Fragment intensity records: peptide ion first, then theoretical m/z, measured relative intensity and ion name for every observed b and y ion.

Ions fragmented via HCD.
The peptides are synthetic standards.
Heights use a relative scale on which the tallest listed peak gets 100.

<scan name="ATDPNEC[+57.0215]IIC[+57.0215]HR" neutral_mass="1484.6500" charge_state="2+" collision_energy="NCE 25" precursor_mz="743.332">
<Mz>1313.573 1311.546 1198.546 1101.493 1014.456 987.450 901.372 858.407 788.288 707.814 698.377 657.290 628.257 599.776 585.293 494.229 472.209 312.178 288.119 175.119 173.092</Mz>
<rel_int>2 2 10 3 3 6 3 11 2 5 4 26 4 100 11 1 14 5 1 5 1</rel_int>
<annotation>"y10" "b11" "y9" "y8" "b9" "y7" "b8" "y6" "b7" "y11^2" "y5" "y10^2" "b6" "y9^2" "y4" "y7^2" "y3" "y2" "b3" "y1" "b2"</annotation>
</scan>

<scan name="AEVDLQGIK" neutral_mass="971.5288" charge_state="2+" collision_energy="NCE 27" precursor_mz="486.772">
<Mz>901.499 826.430 772.456 713.346 673.388 558.361 528.266 451.253 445.277 415.182 386.732 337.198 317.218 300.155 260.197 201.087 147.113</Mz>
<rel_int>5 1 100 1 53 18 1 1 7 2 7 1 11 5 2 81 7</rel_int>
<annotation>"y8" "b8" "y7" "b7" "y6" "y5" "b5" "y8^2" "y4" "b4" "y7^2" "y6^2" "y3" "b3" "y2" "b2" "y1"</annotation>
</scan>

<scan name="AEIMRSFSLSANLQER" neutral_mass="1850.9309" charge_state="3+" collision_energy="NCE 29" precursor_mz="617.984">
<Mz>1307.641 1193.598 1122.561 1035.529 1017.532 930.500 922.445 890.954 839.417 835.413 826.433 817.416 769.891 730.384 710.866 704.371 688.345 659.347 654.324 601.313 597.303 561.784 545.304 518.268 509.270 465.754 461.726 432.220 418.210 365.696 330.177 314.171 304.162 273.156 201.087 175.119</Mz>
<rel_int>4 6 9 21 8 11 46 8 3 18 79 100 39 59 4 13 6 83 2 8 3 15 36 3 4 4 6 40 2 2 4 8 12 2 43 19</rel_int>
<annotation>"b12" "b11" "b10" "b9" "y9" "y8" "b8" "y15^2" "b15^2" "b7" "y14^2" "y7" "y13^2" "y6" "b13^2" "y12^2" "b6" "y5" "b12^2" "b5" "b11^2" "b10^2" "y4" "b9^2" "y9^2" "y8^2" "b8^2" "y3" "b7^2" "y6^2" "y5^2" "b3" "y2" "y4^2" "b2" "y1"</annotation>
</scan>

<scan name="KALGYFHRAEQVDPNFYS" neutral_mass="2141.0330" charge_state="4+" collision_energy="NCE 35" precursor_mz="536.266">
<Mz>1301.675 1173.616 973.537 937.471 863.937 817.436 806.915 758.389 700.875 680.377 651.341 625.316 587.312 576.294 538.279 533.308 522.791 505.928 487.272 467.586 434.563 391.877 370.245 313.223 269.113 200.139 106.050</Mz>
<rel_int>1 2 1 2 42 2 9 100 16 3 20 3 9 2 2 4 1 35 1 1 6 1 2 3 15 3 20</rel_int>
<annotation>"b11" "b10" "b8" "b16^2" "b15^2" "b7" "b14^2" "b13^2" "b12^2" "b6" "b11^2" "b16^3" "b10^2" "b15^3" "b14^3" "b5" "b9^2" "b13^3" "b8^2" "b12^3" "b11^3" "b10^3" "b4" "b3" "y2" "b2" "y1"</annotation>
</scan>

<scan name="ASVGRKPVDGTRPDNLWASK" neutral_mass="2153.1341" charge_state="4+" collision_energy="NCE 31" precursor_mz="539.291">
<Mz>930.468 925.487 832.447 778.397 775.905 729.870 718.388 695.040 680.336 666.029 661.370 633.006 622.823 617.327 599.362 555.301 534.793 519.267 517.606 491.261 479.592 465.738 455.759 305.182 258.145 234.145 159.076 147.113</Mz>
<rel_int>9 22 50 13 18 11 12 86 51 100 7 82 64 20 20 17 16 16 12 8 6 5 7 25 5 53 35 59</rel_int>
<annotation>"y8" "b17^2" "b16^2" "y14^2" "b15^2" "y13^2" "y6" "y19^3" "y12^2" "y18^3" "b13^2" "y17^3" "y11^2" "b17^3" "b6" "b16^3" "b11^2" "y14^3" "b15^3" "y4" "b14^3" "y8^2" "b9^2" "y3" "b3" "y2" "b2" "y1"</annotation>
</scan>

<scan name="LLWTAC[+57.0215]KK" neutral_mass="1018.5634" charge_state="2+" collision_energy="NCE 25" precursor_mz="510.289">
<Mz>906.487 873.465 793.403 745.370 607.323 585.340 514.302 506.276 453.747 435.238 413.255 397.205 275.208 227.175 147.113</Mz>
<rel_int>7 1 100 1 34 1 3 10 29 3 4 64 2 32 3</rel_int>
<annotation>"y7" "b7" "y6" "b6" "y5" "b5" "b4" "y4" "y7^2" "y3" "b3" "y6^2" "y2" "b2" "y1"</annotation>
</scan>

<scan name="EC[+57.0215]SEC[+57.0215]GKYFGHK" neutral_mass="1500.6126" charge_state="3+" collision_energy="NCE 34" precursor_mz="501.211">
<Mz>996.472 836.441 686.792 651.325 606.777 563.261 498.740 488.262 418.724 377.113 341.193 290.081 284.172 147.113</Mz>
<rel_int>11 17 17 28 100 26 64 24 8 5 17 9 8 50</rel_int>
<annotation>"y8" "y7" "y11^2" "y5" "y10^2" "y9^2" "y8^2" "y4" "y7^2" "b3" "y3" "b2" "y2" "y1"</annotation>
</scan>

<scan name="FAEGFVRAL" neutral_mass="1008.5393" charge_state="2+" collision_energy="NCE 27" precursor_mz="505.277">
<Mz>878.452 862.478 807.415 791.441 662.398 605.377 552.245 458.309 439.730 431.743 405.177 404.211 396.224 359.240 348.155 331.703 303.192 229.658 219.113 203.139 132.102</Mz>
<rel_int>1 34 2 100 73 15 1 20 1 1 3 1 2 17 8 1 2 1 63 2 2</rel_int>
<annotation>"b8" "y8" "b7" "y7" "y6" "y5" "b5" "y4" "b8^2" "y8^2" "b4" "b7^2" "y7^2" "y3" "b3" "y6^2" "y5^2" "y4^2" "b2" "y2" "y1"</annotation>
</scan>

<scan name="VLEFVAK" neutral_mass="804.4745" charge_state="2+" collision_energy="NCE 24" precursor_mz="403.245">
<Mz>706.413 593.329 464.287 353.710 317.218 218.150 213.160 147.113</Mz>
<rel_int>55 100 14 5 5 8 28 10</rel_int>
<annotation>"y6" "y5" "y4" "y6^2" "y3" "y2" "b2" "y1"</annotation>
</scan>

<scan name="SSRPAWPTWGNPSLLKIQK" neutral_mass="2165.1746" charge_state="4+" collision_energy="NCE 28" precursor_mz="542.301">
<Mz>926.603 883.442 741.427 692.901 685.342 642.377 629.434 549.338 516.350 499.262 494.621 463.805 442.225 391.701 388.255 343.174 275.171 147.113</Mz>
<rel_int>17 9 30 31 100 46 13 21 13 51 45 19 12 10 9 26 7 20</rel_int>
<annotation>"y8" "b8" "y13^2" "y12^2" "b6" "y11^2" "y5" "y10^2" "y4" "b5" "y13^3" "y8^2" "b8^2" "b7^2" "y3" "b6^2" "y2" "y1"</annotation>
</scan>

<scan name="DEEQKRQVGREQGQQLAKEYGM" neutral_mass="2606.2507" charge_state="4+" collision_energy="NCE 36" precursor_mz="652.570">
<Mz>1055.043 990.996 955.477 939.460 898.935 834.906 820.074 811.402 801.067 797.886 788.401 770.877 746.712 745.387 742.366 703.698 702.701 698.318 678.337 661.000 660.002 637.321 627.281 613.815 599.626 556.940 514.254 507.254 502.178 499.186 495.246 457.720 452.560 406.205 393.691 374.119 370.143 314.144 245.077 207.080 150.058</Mz>
<rel_int>4 35 15 3 45 49 3 12 3 3 21 18 22 11 5 3 14 41 7 6 14 8 23 4 45 43 9 4 2 4 2 4 1 2 9 13 26 3 75 77 100</rel_int>
<annotation>"b18^2" "b17^2" "b16^2" "y8" "b15^2" "b14^2" "b21^3" "y7" "b20^3" "y14^2" "y20^3" "b13^2" "b19^3" "y19^3" "b12^2" "b18^3" "y18^3" "y6" "b11^2" "b17^3" "y17^3" "b16^3" "y5" "b10^2" "b15^3" "b14^3" "b13^3" "b8^2" "b4" "y4" "b12^3" "b7^2" "b11^3" "y7^2" "b6^2" "b3" "y3" "y5^2" "b2" "y2" "y1"</annotation>
</scan>

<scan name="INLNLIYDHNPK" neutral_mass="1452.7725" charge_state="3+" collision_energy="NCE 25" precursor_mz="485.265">
<Mz>1113.569 999.526 886.442 773.358 681.429 670.852 613.830 610.294 605.814 568.345 557.288 500.267 495.267 455.261 443.725 387.182 358.208 341.218 305.651 248.137 244.166 228.134 147.113</Mz>
<rel_int>5 6 14 36 1 100 63 8 1 9 22 12 7 10 6 8 4 10 1 3 4 35 1</rel_int>
<annotation>"y9" "y8" "y7" "y6" "b6" "y11^2" "y10^2" "y5" "b10^2" "b5" "y9^2" "y8^2" "y4" "b4" "y7^2" "y6^2" "y3" "b3" "y5^2" "y4^2" "y2" "b2" "y1"</annotation>
</scan>